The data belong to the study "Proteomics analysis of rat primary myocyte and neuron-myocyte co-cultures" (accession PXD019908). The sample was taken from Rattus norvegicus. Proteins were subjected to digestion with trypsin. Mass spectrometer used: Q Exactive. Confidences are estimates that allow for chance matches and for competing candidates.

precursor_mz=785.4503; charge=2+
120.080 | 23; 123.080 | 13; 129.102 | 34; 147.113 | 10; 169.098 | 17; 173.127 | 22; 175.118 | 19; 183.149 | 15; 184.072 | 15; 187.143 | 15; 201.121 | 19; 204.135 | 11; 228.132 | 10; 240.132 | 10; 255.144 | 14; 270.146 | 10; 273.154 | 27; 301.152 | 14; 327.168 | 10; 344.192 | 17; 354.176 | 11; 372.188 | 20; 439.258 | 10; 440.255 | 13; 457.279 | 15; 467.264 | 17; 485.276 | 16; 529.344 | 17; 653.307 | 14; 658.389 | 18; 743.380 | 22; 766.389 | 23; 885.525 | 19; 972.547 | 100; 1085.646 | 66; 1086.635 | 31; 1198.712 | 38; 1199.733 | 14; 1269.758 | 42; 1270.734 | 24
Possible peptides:
#1 GSGVALLSNLEQLLR | 0.99
Modifications: none
Molecular formula: C68H120N20O22
Intensity explained: 55%
Backbone bonds with an ion: 8 of 14
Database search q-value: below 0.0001
Protein match: Trimeric intracellular cation channel type A (Tmem38a, A6ZIQ8)
Taxon: Rattus norvegicus
Assigned peaks:
* 175.118 = y1
* 184.072 = b3-H2O
* 273.154 = a4
* 301.152 = b4
* 344.192 = a5
* 354.176 = b5-H2O
* 372.188 = b5
* 457.279 = a6
* 467.264 = b6-H2O
* 485.276 = b6
* 529.344 = y4
* 658.389 = y5
* 885.525 = y7
* 972.547 = y8
* 1085.646 = y9
* 1198.712 = y10
* 1269.758 = y11